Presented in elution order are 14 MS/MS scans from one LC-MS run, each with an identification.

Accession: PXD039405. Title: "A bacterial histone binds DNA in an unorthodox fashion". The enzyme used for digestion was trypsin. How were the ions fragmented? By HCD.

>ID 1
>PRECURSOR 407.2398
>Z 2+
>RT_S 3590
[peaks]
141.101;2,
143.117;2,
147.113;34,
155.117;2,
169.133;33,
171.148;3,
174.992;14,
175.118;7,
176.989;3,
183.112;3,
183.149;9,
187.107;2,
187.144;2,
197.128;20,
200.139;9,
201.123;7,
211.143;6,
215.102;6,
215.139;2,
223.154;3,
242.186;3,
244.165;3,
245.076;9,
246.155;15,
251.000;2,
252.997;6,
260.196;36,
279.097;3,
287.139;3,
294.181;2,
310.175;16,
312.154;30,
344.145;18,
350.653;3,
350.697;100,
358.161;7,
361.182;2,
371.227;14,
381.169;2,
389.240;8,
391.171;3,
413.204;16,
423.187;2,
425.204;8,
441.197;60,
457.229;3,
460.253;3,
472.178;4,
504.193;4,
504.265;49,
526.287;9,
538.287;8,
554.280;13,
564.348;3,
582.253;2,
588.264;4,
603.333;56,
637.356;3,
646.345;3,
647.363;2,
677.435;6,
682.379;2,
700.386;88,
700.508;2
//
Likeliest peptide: IPVDEIK
Confidence: firm
Runners-up: none
Precursor mass error: +0.8 ppm; Intensity explained: 76%; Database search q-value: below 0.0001
Fragment matches: 147.11 = y1, 260.20 = y2, 389.24 = y3, 504.27 = y4, 603.33 = y5, 700.39 = y6, 350.70 = y6++, 211.14 = b2, 554.28 = b5, 242.19 = y2-H2O, 371.23 = y3-H2O, 682.38 = y6-H2O, 183.15 = a2, 526.29 = a5, 169.13 = internal PV-CO, 187.11 = internal VD-CO, 197.13 = internal PV, 215.10 = internal VD, 245.08 = internal DE, 312.15 = internal PVD, 344.15 = internal VDE, 358.16 = internal DEI, 441.20 = internal PVDE, 457.23 = internal VDEI

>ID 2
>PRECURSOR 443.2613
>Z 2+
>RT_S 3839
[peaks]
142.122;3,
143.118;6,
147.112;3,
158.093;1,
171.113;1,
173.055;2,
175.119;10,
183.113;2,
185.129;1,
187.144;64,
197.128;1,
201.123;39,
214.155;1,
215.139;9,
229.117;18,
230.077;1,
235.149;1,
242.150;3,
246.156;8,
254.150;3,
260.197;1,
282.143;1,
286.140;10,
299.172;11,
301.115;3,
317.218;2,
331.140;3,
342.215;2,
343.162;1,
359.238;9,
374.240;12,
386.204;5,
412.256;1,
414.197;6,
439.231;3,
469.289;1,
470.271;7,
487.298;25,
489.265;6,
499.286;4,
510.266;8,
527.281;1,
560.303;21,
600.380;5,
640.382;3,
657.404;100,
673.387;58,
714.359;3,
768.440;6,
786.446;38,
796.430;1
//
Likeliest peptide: VEGIQIAR
Confidence: firm
Runners-up: none
Precursor mass error: +0.1 ppm; Intensity explained: 58%; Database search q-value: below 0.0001
Fragment matches: 175.12 = y1, 246.16 = y2, 359.24 = y3, 487.30 = y4, 600.38 = y5, 657.40 = y6, 786.45 = y7, 229.12 = b2, 286.14 = b3, 527.28 = b5, 158.09 = y1-NH3, 342.22 = y3-NH3, 469.29 = y4-H2O, 470.27 = y4-NH3, 640.38 = y6-NH3, 768.44 = y7-H2O, 201.12 = a2, 499.29 = a5, 143.12 = internal GI-CO, 171.11 = internal GI, 185.13 = internal IA, 214.16 = internal IQ-CO, 242.15 = internal IQ, 299.17 = internal GIQ, 412.26 = internal GIQI

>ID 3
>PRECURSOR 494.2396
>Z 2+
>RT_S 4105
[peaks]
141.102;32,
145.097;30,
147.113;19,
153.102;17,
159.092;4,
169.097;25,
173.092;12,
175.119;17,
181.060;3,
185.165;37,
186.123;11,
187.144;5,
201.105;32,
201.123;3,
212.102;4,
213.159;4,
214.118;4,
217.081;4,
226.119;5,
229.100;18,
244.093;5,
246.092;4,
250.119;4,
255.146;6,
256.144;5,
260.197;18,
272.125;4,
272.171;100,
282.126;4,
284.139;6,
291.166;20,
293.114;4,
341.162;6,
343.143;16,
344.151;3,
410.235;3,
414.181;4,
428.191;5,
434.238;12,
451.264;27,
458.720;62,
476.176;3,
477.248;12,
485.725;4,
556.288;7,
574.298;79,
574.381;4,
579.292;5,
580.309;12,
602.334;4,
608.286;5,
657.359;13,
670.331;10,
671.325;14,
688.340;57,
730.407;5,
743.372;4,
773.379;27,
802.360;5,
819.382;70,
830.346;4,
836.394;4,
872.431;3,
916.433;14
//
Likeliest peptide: APMNPWGSK
Confidence: firm
Runners-up: none
Precursor mass error: +0.3 ppm; Intensity explained: 54%; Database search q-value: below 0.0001
Fragment matches: 147.11 = y1, 291.17 = y3, 477.25 = y4, 574.30 = y5, 688.34 = y6, 819.38 = y7, 916.43 = y8, 458.72 = y8++, 169.10 = b2, 414.18 = b4, 556.29 = y5-H2O, 670.33 = y6-H2O, 802.36 = y7-NH3, 282.13 = b3-H2O, 141.10 = a2, 485.73 = prec-NH3++, 201.11 = internal PM-CO, 212.10 = internal NP, 229.10 = internal PM, 246.09 = internal MN, 256.14 = internal PW-CO, 284.14 = internal PW, 341.16 = internal PWG, 343.14 = internal PMN, 428.19 = internal PWGS, 159.09 = W immonium

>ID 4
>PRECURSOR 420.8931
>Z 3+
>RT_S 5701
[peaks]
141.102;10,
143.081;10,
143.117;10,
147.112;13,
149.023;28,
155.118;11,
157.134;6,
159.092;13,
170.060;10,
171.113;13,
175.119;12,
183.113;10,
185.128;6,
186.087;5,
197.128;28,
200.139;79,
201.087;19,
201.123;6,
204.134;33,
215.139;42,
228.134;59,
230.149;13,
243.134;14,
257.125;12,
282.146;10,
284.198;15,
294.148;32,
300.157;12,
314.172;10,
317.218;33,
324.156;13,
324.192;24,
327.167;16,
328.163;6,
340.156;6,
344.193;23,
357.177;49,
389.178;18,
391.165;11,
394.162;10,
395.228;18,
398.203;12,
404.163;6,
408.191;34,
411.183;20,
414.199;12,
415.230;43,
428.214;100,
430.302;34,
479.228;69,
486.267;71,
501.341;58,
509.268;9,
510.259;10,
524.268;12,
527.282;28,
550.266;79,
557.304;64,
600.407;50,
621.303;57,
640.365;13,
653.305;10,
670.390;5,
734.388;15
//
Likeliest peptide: NIEAVLAAANM[Oxidation]K
Confidence: firm
Runners-up: none
Precursor mass error: +2.5 ppm; Intensity explained: 69%; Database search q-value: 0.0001
Fragment matches: 147.11 = y1, 294.15 = y2, 408.19 = y3, 479.23 = y4, 550.27 = y5, 621.30 = y6, 734.39 = y7, 228.13 = b2, 357.18 = b3, 428.21 = b4, 527.28 = b5, 640.37 = b6, 230.15 = y2-CH4SO, 344.19 = y3-CH4SO, 391.17 = y3-NH3, 415.23 = y4-CH4SO, 486.27 = y5-CH4SO, 557.30 = y6-CH4SO, 670.39 = y7-CH4SO, 411.18 = b4-NH3, 509.27 = b5-H2O, 510.26 = b5-NH3, 200.14 = a2, 143.08 = internal AA, 143.12 = internal AV-CO, 157.13 = internal LA-CO, 171.11 = internal AV, 185.13 = internal LA, 186.09 = internal AN, 201.09 = internal EA, 215.14 = internal IE-CO, 243.13 = internal IE, 257.13 = internal AAN, 282.15 = internal EAV-H2O, 284.20 = internal AVL, 300.16 = internal EAV, 314.17 = internal IEA, 328.16 = internal AAAN

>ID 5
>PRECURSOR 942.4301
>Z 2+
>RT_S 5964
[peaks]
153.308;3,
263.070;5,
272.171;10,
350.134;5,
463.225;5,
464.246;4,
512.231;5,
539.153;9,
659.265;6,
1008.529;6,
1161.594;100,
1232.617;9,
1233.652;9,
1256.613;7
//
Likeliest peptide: DM[Oxidation]EM[Oxidation]LAPGYTQTLEPR
Confidence: good
Runners-up: none
Precursor mass error: +0.8 ppm; Intensity explained: 73%; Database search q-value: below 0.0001
Fragment matches: 272.17 = y2, 1161.59 = y10, 1232.62 = y11, 263.07 = b2, 539.15 = b4

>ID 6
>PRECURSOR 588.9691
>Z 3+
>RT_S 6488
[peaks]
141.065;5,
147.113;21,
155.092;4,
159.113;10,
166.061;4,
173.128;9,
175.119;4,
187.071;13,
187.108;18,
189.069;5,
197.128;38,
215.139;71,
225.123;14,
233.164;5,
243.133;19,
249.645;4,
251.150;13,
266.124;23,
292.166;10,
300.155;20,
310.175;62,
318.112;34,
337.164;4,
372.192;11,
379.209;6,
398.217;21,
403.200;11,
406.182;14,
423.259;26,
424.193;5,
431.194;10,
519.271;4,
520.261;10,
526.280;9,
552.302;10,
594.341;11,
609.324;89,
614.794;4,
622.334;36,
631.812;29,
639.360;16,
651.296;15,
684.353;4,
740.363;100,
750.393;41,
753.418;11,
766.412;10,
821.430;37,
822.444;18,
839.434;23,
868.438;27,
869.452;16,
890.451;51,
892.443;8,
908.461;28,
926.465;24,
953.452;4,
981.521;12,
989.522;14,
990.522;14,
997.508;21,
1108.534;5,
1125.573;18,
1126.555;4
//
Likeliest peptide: ELFIHQASVMGEIYK
Confidence: firm
Runners-up: none
Precursor mass error: -3.5 ppm; Intensity explained: 70%; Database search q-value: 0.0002
Fragment matches: 147.11 = y1, 310.18 = y2, 423.26 = y3, 552.30 = y4, 609.32 = y5, 740.36 = y6, 997.51 = y9, 631.81 = y11++, 243.13 = b2, 839.43 = b7, 926.47 = b8, 292.17 = y2-H2O, 1108.53 = y10-NH3, 225.12 = b2-H2O, 372.19 = b3-H2O, 622.33 = b5-H2O, 750.39 = b6-H2O, 821.43 = b7-H2O, 908.46 = b8-H2O, 215.14 = a2, 159.11 = internal SV-CO, 187.07 = internal GE, 187.11 = internal SV, 189.07 = internal MG, 251.15 = internal IH, 266.12 = internal HQ, 300.16 = internal GEI, 318.11 = internal MGE, 337.16 = internal HQA, 379.21 = internal IHQ, 398.22 = internal FIH, 424.19 = internal HQAS, 431.19 = internal MGEI, 526.28 = internal FIHQ

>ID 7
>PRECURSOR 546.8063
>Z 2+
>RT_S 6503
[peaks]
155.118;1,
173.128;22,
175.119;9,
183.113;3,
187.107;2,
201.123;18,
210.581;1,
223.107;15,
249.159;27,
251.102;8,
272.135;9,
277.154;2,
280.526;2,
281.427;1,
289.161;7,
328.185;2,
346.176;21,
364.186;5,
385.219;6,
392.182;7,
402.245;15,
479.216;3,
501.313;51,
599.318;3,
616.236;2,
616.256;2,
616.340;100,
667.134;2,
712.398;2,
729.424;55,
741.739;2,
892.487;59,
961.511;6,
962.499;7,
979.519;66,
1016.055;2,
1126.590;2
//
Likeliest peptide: ISYIDVLNR
Confidence: firm
Runners-up: none
Precursor mass error: +0.5 ppm; Intensity explained: 97%; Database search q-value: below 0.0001
Fragment matches: 175.12 = y1, 289.16 = y2, 402.25 = y3, 501.31 = y4, 616.34 = y5, 729.42 = y6, 892.49 = y7, 979.52 = y8, 201.12 = b2, 364.19 = b3, 272.14 = y2-NH3, 385.22 = y3-NH3, 599.32 = y5-NH3, 712.40 = y6-NH3, 961.51 = y8-H2O, 962.50 = y8-NH3, 183.11 = b2-H2O, 346.18 = b3-H2O, 173.13 = a2, 223.11 = internal SY-CO, 249.16 = internal YI-CO, 251.10 = internal SY, 277.15 = internal YI, 328.19 = internal IDV, 392.18 = internal YID, 479.22 = internal SYID

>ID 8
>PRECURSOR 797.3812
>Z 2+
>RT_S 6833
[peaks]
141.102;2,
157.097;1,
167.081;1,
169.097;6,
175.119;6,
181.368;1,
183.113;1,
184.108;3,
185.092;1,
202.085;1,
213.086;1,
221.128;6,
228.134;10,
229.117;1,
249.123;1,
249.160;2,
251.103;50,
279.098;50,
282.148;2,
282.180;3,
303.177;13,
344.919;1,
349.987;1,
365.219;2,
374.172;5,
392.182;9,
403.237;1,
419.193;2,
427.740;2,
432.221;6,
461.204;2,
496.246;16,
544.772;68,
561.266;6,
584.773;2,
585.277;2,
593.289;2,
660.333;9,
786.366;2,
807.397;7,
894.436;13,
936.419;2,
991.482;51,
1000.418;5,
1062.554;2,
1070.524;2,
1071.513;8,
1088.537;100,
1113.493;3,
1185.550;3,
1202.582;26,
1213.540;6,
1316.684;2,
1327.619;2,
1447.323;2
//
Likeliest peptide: DYINPPSFVEEQR
Confidence: firm
Runners-up: none
Precursor mass error: +0.5 ppm; Intensity explained: 87%; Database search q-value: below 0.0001
Fragment matches: 175.12 = y1, 303.18 = y2, 432.22 = y3, 561.27 = y4, 660.33 = y5, 807.40 = y6, 894.44 = y7, 991.48 = y8, 496.25 = y8++, 1088.54 = y9, 544.77 = y9++, 1202.58 = y10, 279.10 = b2, 392.18 = b3, 1070.52 = y9-H2O, 1071.51 = y9-NH3, 1185.55 = y10-NH3, 374.17 = b3-H2O, 251.10 = a2, 157.10 = internal PS-CO, 167.08 = internal PS-H2O, 185.09 = internal PS, 228.13 = internal IN, 229.12 = internal VE

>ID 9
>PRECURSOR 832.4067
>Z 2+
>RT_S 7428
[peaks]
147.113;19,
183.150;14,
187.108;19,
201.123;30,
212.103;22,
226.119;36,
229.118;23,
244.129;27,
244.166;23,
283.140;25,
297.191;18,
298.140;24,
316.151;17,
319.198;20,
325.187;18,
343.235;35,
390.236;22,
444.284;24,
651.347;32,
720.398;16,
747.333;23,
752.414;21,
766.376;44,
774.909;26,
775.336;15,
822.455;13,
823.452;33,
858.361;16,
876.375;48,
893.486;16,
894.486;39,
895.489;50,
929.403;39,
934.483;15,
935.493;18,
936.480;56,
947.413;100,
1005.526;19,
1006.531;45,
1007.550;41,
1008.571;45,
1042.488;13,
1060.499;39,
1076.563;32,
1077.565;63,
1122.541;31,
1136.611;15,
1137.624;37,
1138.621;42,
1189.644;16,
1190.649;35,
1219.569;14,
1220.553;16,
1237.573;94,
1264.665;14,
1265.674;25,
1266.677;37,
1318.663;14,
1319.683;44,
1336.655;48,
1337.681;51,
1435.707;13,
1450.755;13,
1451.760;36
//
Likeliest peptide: DISLSGTM[Oxidation]LEDEIPK
Confidence: good
Runners-up: none
Precursor mass error: -2.0 ppm; Intensity explained: 11%; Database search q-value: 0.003
Fragment matches: 147.11 = y1, 244.17 = y2, 1435.71 = y13, 774.91 = y14++, 229.12 = b2, 316.15 = b3, 766.38 = y14-NH3++, 298.14 = b3-H2O, 201.12 = a2

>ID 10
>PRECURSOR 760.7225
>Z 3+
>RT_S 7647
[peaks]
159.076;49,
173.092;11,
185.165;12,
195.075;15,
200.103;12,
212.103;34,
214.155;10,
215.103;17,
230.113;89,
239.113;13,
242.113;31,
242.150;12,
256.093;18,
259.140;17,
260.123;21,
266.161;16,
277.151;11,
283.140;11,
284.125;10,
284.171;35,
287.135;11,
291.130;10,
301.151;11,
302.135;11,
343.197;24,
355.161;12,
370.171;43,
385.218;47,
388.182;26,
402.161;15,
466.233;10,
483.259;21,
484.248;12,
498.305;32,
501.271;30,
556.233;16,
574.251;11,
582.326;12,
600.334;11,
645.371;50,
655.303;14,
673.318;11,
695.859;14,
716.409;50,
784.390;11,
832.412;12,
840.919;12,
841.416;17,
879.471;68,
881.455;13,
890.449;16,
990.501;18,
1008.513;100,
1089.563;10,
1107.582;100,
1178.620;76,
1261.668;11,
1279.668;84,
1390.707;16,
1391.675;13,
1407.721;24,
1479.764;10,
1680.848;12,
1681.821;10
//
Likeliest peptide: SATQLVDSAQTAVEYAFLTHK
Confidence: firm
Runners-up: none
Precursor mass error: +1.0 ppm; Intensity explained: 85%; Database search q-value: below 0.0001
Fragment matches: 284.17 = y2, 385.22 = y3, 498.31 = y4, 645.37 = y5, 716.41 = y6, 879.47 = y7, 1008.51 = y8, 1107.58 = y9, 1178.62 = y10, 1279.67 = y11, 1407.72 = y12, 840.92 = y15++, 890.45 = y16++, 159.08 = b2, 260.12 = b3, 388.18 = b4, 501.27 = b5, 600.33 = b6, 266.16 = y2-H2O, 990.50 = y8-H2O, 1089.56 = y9-H2O, 1261.67 = y11-H2O, 1390.71 = y12-NH3, 695.86 = y12-NH3++, 242.11 = b3-H2O, 370.17 = b4-H2O, 483.26 = b5-H2O, 582.33 = b6-H2O, 784.39 = b8-H2O, 173.09 = internal AT, 200.10 = internal AQ, 212.10 = internal TQ-H2O, 214.16 = internal QL-CO, 215.10 = internal VD, 230.11 = internal TQ, 239.11 = internal TH, 242.15 = internal QL, 283.14 = internal ATQ-H2O, 284.13 = internal VDS-H2O, 287.14 = internal SAQ, 301.15 = internal ATQ, 302.14 = internal VDS, 343.20 = internal TQL, 402.16 = internal DSAQ, 841.42 = y15++ M+1

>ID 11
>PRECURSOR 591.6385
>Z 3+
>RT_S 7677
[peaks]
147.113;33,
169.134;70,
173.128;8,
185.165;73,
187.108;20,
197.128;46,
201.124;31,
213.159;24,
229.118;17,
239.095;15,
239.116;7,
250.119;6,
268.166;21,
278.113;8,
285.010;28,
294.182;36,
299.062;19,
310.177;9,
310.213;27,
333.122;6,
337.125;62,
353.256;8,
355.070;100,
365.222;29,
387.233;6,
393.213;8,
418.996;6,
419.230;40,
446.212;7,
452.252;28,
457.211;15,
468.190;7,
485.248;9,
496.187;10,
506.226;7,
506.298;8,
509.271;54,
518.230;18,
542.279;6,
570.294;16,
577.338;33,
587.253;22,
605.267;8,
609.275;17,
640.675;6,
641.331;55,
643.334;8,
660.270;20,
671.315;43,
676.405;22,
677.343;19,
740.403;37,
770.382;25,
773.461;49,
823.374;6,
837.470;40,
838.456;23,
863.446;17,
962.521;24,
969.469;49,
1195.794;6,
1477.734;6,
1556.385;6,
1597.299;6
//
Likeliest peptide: ISMNYLDVPVALM[Oxidation]YK
Confidence: firm
Runners-up: none
Precursor mass error: +2.7 ppm; Intensity explained: 32%; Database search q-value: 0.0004
Fragment matches: 147.11 = y1, 310.18 = y2, 457.21 = y3, 570.29 = y4, 641.33 = y5, 740.40 = y6, 837.47 = y7, 419.23 = y7++, 201.12 = b2, 446.21 = b4, 609.28 = b5, 393.21 = y3-CH4SO, 506.30 = y4-CH4SO, 577.34 = y5-CH4SO, 676.41 = y6-CH4SO, 773.46 = y7-CH4SO, 387.23 = y7-CH4SO++, 173.13 = a2, 268.17 = internal PVA, 333.12 = internal SMN, 496.19 = internal SMNY, 506.23 = internal NYLD

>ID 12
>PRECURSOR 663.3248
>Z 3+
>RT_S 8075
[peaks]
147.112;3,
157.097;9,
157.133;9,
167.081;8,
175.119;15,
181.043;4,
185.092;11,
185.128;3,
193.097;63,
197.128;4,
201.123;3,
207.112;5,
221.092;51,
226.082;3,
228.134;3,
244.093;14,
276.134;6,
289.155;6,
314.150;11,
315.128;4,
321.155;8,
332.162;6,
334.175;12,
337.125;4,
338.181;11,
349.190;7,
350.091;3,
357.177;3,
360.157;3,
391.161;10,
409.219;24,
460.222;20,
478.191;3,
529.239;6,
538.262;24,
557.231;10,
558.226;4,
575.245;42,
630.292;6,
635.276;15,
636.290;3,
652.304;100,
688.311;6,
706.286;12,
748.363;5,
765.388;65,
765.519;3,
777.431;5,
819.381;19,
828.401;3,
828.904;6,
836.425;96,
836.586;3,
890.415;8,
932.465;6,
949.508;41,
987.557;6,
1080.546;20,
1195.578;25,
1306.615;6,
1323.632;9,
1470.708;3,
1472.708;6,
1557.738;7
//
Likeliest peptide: GYLPSFQDMLAINEAYR
Confidence: firm
Runners-up: none
Precursor mass error: +0.8 ppm; Intensity explained: 87%; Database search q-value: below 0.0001
Fragment matches: 175.12 = y1, 338.18 = y2, 409.22 = y3, 538.26 = y4, 652.30 = y5, 765.39 = y6, 836.43 = y7, 949.51 = y8, 1080.55 = y9, 1195.58 = y10, 1323.63 = y11, 1470.71 = y12, 1557.74 = y13, 221.09 = b2, 334.18 = b3, 321.16 = y2-NH3, 635.28 = y5-NH3, 748.36 = y6-NH3, 1306.62 = y11-NH3, 819.38 = y14-NH3++, 193.10 = a2, 157.10 = internal PS-CO, 157.13 = internal LA-CO, 167.08 = internal PS-H2O, 185.09 = internal PS, 185.13 = internal LA, 228.13 = internal IN, 244.09 = internal QD, 276.13 = internal FQ, 314.15 = internal PSF-H2O, 315.13 = internal NEA, 332.16 = internal PSF, 357.18 = internal INE, 360.16 = internal DML, 391.16 = internal FQD, 460.22 = internal PSFQ, 478.19 = internal SFQD, 575.25 = internal PSFQD, 706.29 = internal PSFQDM

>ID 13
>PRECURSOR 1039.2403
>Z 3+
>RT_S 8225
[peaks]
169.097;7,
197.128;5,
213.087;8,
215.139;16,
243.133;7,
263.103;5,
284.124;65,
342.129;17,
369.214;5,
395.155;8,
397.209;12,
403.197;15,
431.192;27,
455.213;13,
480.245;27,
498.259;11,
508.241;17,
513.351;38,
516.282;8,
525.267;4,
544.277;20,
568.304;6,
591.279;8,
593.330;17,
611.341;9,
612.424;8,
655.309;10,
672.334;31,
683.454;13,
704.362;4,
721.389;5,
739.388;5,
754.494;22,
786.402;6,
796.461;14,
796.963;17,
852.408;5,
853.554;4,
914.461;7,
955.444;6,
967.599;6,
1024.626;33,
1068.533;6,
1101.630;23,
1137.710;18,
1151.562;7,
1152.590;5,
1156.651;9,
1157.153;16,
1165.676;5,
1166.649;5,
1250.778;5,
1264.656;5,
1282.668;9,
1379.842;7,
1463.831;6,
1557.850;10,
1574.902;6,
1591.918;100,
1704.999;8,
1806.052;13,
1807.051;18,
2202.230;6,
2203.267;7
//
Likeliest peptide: ELPADFIQPDAITIPDEIIGNVAAVPIRK
Confidence: firm
Runners-up: none
Precursor mass error: +0.8 ppm; Intensity explained: 78%; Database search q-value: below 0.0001
Fragment matches: 513.35 = y4, 612.42 = y5, 683.45 = y6, 754.49 = y7, 853.55 = y8, 967.60 = y9, 1024.63 = y10, 1137.71 = y11, 1250.78 = y12, 1379.84 = y13, 1591.92 = y15, 796.46 = y15++, 1705.00 = y16, 1806.05 = y17, 2202.23 = y21, 1101.63 = y21++, 243.13 = b2, 786.40 = b7, 914.46 = b8, 1574.90 = y15-NH3, 1156.65 = y22-H2O++, 1157.15 = y22-NH3++, 508.24 = b5-H2O, 655.31 = b6-H2O, 215.14 = a2, 169.10 = internal PA, 197.13 = internal VP, 213.09 = internal PD, 263.10 = internal DF, 284.12 = internal PAD, 342.13 = internal PDE, 397.21 = internal LPAD, 431.19 = internal PADF, 455.21 = internal IPDE, 498.26 = internal PDAIT, 544.28 = internal PADFI, 611.34 = internal PDAITI, 672.33 = internal PADFIQ, 796.96 = y15++ M+1, 1807.05 = y17 M+1

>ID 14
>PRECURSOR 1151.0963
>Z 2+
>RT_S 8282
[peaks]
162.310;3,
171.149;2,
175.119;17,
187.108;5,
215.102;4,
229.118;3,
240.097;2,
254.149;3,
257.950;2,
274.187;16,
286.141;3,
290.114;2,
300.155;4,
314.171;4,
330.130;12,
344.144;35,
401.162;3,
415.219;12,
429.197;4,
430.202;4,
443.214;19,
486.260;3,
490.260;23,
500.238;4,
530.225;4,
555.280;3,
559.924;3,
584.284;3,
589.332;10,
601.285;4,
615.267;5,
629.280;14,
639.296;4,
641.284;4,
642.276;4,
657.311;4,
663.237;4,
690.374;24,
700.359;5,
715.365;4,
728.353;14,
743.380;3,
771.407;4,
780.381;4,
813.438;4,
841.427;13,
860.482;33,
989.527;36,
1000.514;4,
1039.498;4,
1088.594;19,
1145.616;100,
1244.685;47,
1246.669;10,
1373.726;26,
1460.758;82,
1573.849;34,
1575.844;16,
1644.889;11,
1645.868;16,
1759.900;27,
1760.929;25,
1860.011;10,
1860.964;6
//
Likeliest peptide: LDDVVDALSEVGVEGITVSEVR
Confidence: firm
Runners-up: none
Precursor mass error: +1.4 ppm; Intensity explained: 78%; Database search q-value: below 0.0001
Fragment matches: 175.12 = y1, 274.19 = y2, 490.26 = y4, 589.33 = y5, 690.37 = y6, 860.48 = y8, 989.53 = y9, 1088.59 = y10, 1145.62 = y11, 1244.69 = y12, 1373.73 = y13, 1460.76 = y14, 1573.85 = y15, 1644.89 = y16, 1759.90 = y17, 229.12 = b2, 344.14 = b3, 443.21 = b4, 657.31 = b6, 728.35 = b7, 841.43 = b8, 639.30 = b6-H2O, 1039.50 = b10-H2O, 415.22 = a4, 813.44 = a8, 187.11 = internal VS, 215.10 = internal DV, 286.14 = internal VDA, 300.16 = internal DAL, 314.17 = internal DVV, 330.13 = internal DDV, 429.20 = internal DDVV